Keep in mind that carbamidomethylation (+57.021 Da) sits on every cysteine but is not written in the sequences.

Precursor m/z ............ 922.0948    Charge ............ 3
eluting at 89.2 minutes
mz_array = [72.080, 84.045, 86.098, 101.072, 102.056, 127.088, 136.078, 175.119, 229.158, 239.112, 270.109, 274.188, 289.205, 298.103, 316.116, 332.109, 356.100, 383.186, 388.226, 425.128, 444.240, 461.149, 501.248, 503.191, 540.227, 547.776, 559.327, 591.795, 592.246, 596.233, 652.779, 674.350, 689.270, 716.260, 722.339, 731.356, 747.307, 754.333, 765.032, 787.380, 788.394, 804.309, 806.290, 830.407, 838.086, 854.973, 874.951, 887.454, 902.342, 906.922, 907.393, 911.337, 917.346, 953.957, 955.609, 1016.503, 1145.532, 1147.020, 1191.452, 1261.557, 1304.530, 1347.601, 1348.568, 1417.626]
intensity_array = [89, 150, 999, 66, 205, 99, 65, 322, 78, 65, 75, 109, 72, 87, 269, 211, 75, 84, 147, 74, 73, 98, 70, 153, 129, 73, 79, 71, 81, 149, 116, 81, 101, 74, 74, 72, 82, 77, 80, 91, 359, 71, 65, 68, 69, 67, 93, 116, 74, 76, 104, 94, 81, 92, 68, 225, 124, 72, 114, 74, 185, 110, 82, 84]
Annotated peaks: 72.080 (Imm-V); 86.098 (Imm-L/I); 102.056 (a1); 175.119 (y1); 274.188 (y2); 298.103 (b3-H2O); 316.116 (b3); 332.109 (int. SDE); 388.226 (y3); 444.240 (y7²⁺); 461.149 (int. SDEE); 501.248 (int. MQQI); 503.191 (int. DMQQ); 540.227 (b5-H2O); 559.327 (y4); 674.350 (y5); 689.270 (b6); 722.339 (y12-NH3²⁺); 787.380 (y13²⁺); 788.394 (y6); 804.309 (b7); 887.454 (y7); 906.922 (y15-NH3²⁺); 917.346 (b8-H2O); 1016.503 (y8); 1145.532 (y9); 1191.452 (b10); 1304.530 (b11); 1347.601 (y11); 1417.626 (b12)
Plausible peptides: {"EGEIEMDMQQILSDEEVNDK(+43.01)NVR": "very likely"}
Mods: carbamylation on K20
Theoretical neutral mass: 2763.2327 Da
Mass error: +10.8 ppm
Intensity explained: 64%
Bond coverage: 15 of 22
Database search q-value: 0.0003

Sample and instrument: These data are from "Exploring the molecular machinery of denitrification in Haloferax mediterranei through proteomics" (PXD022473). The analysed material came from Haloferax mediterranei ATCC 33500. Conditions of this sample: strain: R-4 (ATCC 33500); material: membrane fraction (detergent micelles); genotype: wild type; treatment: anaerobic with 50 mM nitrate (denitrifying); time: 6 days anaerobic incubation; medium: 20% salt water with 0.5% yeast extract; extract: Triton X-100 solubilised membrane proteins; method: reversed-phase peptide LC, positive ESI QTOF, Auto MS/MS. Digestion was done with trypsin. Tandem mass spectra were obtained by CID.